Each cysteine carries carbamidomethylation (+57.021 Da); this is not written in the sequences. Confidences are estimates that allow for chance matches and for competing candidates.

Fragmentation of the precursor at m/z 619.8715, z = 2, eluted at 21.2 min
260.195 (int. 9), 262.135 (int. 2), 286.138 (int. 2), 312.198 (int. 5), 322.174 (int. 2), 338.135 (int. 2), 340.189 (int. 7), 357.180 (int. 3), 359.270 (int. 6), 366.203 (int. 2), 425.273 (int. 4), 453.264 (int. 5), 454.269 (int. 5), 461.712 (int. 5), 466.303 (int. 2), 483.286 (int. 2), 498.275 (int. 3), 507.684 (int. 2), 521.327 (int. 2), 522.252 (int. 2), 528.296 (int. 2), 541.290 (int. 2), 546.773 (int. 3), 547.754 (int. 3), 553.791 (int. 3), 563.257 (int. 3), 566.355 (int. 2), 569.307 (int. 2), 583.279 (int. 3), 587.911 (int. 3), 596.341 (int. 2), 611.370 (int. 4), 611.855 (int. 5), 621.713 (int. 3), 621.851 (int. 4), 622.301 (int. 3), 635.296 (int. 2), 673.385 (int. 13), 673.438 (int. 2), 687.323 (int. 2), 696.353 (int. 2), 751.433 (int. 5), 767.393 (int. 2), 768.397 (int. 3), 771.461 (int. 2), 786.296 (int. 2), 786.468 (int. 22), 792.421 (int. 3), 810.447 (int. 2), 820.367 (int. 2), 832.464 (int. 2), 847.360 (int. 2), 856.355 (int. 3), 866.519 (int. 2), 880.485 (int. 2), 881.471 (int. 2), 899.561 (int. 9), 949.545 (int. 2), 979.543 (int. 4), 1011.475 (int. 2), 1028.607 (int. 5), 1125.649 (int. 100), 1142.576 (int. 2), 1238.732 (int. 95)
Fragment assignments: [(260.20, "y_2"), (359.27, "y_3"), (673.39, "y_6"), (786.47, "y_7"), (899.56, "y_8"), (1028.61, "y_9"), (1125.65, "y_10"), (340.19, "b_3"), (453.26, "b_4"), (566.36, "b_5"), (880.49, "b_8"), (979.54, "b_9"), (528.30, "y_5-NH3"), (322.17, "b_3-H2O"), (792.42, "b_7-NH3"), (312.20, "a_3"), (425.27, "a_4"), (611.37, "parent-NH3²⁺"), (1238.73, "parent"), (286.14, "internal DAV"), (696.35, "internal PELLQD")]
Suggested sequence: LPELLQDAVLK
Est. probability: 99%
Alternative assignments: none in contention
Modified residues: none
Theoretical neutral mass: 1237.7282 Da
Mass error: +0.2 ppm
Explained intensity: 73%
Backbone bonds with an ion: 7 of 10
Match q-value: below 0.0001
Protein match: Deoxyhypusine synthase (DYS1, P38791)
Organism: Saccharomyces cerevisiae
Residues the ladder does not order: Q6-A8, L10-K11

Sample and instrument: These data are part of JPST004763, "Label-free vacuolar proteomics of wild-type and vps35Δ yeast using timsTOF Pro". The sample was obtained from Saccharomyces cerevisiae. Isolated vacuoles digested with the iST kit; label-free DDA-PASEF on a timsTOF Pro; searched against UniProt yeast with PEAKS Studio X at 1% FDR. Proteolysis: trypsin. Instrument used: timsTOF Pro.